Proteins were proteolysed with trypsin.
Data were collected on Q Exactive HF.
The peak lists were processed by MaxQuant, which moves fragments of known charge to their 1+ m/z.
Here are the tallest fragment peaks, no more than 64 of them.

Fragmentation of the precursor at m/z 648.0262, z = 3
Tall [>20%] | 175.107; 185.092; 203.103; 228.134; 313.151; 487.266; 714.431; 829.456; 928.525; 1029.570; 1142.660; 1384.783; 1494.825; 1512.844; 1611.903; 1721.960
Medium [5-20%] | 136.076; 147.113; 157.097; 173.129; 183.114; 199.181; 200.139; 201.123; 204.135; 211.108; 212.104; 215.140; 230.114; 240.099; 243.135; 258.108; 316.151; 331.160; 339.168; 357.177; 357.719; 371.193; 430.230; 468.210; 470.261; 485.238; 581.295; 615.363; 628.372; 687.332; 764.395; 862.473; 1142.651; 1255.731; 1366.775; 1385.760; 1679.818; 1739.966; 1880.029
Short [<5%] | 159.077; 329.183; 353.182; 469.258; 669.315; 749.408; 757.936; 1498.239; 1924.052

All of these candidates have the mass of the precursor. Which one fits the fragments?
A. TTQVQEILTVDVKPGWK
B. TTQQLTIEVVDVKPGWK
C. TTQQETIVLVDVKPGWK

The answer is A, TTQVQEILTVDVKPGWK. The b and y ions that match come to 19 for A, 11 for B and 11 for C.

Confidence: 99%
Ion assignments:
ion	m/z
y1	147.113
int TV-CO	173.129
a2	175.107
int TV-H2O	183.114
b2-H2O	185.092
int QV-CO	200.139
int TV	201.123
b2	203.103
int TQ-H2O	212.104
int LT	215.140
int QV	228.134
int TQ	230.114
int QE-H2O	240.099
int EI	243.135
int QE	258.108
b3-H2O	313.151
int TVD	316.151
int TQV	329.183
b3	331.160
int VQE-H2O	339.168
int QEI-H2O	353.182
int VQE	357.177
y6 2+	357.719
int QEI	371.193
b4	430.230
y4-H2O	469.258
int VQEI	470.261
int QVQE	485.238
y4	487.266
y5	615.363
y11 2+	628.372
b6-H2O	669.315
b6	687.332
y6	714.431
y7	829.456
y8	928.525
y9	1029.570
y10	1142.660
y11	1255.731
y12-H2O	1366.775
y12	1384.783
y13-H2O	1494.825
y13	1512.844
y14	1611.903
y15-H2O	1721.960
y15	1739.966